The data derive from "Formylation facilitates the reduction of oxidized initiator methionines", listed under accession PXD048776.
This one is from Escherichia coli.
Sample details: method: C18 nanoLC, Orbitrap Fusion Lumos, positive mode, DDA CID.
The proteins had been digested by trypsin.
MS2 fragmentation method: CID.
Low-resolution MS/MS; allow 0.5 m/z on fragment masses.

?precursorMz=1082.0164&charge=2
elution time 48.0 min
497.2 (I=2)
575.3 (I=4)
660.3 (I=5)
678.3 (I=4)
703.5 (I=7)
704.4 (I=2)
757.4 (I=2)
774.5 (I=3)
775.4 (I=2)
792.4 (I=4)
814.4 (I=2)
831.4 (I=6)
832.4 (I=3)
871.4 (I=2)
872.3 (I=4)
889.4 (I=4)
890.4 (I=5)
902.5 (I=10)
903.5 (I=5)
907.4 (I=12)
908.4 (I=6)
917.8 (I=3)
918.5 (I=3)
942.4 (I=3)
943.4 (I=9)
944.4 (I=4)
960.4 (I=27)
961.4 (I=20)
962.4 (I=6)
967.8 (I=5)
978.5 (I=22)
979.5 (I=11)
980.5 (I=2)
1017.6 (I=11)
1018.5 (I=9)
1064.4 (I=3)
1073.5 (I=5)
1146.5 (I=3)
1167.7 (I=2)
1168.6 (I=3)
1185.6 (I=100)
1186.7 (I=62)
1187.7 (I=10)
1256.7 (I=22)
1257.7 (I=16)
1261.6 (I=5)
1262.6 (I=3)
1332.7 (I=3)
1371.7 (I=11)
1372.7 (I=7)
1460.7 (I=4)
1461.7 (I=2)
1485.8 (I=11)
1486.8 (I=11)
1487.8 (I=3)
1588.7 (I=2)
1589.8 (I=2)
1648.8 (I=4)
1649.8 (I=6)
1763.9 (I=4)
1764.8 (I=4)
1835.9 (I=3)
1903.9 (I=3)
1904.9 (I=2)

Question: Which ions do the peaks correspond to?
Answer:
  497.2 b6-18
  575.3 y5
  660.3 b7-18
  678.3 b7
  703.5 y6
  704.4 y6 13C
  774.5 b8-18
  792.4 b8
  831.4 y7
  832.4 y7 13C
  889.4 b9-18
  890.4 b9-17
  902.5 y8
  903.5 y8 13C
  907.4 b9
  908.4 b9 13C
  960.4 b10-18
  978.5 b10
  979.5 b10 13C
  1017.6 y9
  1018.5 y9 13C
  1146.5 b12
  1167.7 y11-18
  1168.6 y11-17
  1185.6 y11
  1186.7 y11 13C
  1256.7 y12
  1257.7 y12 13C
  1261.6 b13
  1262.6 b13 13C
  1332.7 b14
  1371.7 y13
  1372.7 y13 13C
  1460.7 b15
  1461.7 b15 13C
  1485.8 y14
  1486.8 y14 13C
  1588.7 b16
  1589.8 b16 13C
  1648.8 y15
  1763.9 y16
  1764.8 y16 13C
  1903.9 b19
  1904.9 b19 13C

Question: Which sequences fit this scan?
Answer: GATVADYNDAPADAQQSEVLK
Match probability: 99%

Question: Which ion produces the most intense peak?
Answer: That peak, m/z 1185.6, is y11: the last 11 residues (PADAQQSEVLK), charge 1+.

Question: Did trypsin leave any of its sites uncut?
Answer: No.